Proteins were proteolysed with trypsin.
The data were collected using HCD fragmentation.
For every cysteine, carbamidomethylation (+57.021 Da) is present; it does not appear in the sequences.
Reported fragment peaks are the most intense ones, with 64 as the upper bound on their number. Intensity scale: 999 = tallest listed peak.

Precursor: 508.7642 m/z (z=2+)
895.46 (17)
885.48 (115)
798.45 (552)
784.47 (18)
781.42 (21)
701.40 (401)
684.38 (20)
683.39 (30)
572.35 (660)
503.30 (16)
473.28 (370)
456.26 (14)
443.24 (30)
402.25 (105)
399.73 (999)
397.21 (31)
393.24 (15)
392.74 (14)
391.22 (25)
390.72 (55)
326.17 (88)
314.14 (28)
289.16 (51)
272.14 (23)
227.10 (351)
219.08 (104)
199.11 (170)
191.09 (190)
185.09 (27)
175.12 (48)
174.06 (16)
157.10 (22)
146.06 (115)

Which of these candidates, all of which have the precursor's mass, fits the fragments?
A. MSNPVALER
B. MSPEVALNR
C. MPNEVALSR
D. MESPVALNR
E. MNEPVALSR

The peptide is MSPEVALNR (B). Matched b and y ions stand at 6 for A, 11 for B, 3 for C, 7 for D and 3 for E.

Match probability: 99%
Annotated peaks:
internal SP-CO 157.10
y1 175.12
internal SP 185.09
a2 191.09
internal PE-CO 199.11
b2 219.08
internal PE 227.10
y2-NH3 272.14
y2 289.16
internal SPE 314.14
internal PEV 326.17
y7-H2O^2+ 390.72
y7-NH3^2+ 391.22
internal PEVA 397.21
y7^2+ 399.73
y3 402.25
y8^2+ 443.24
y4-NH3 456.26
y4 473.28
y5 572.35
y6-H2O 683.39
y6 701.40
y7-NH3 781.42
y7 798.45
y8 885.48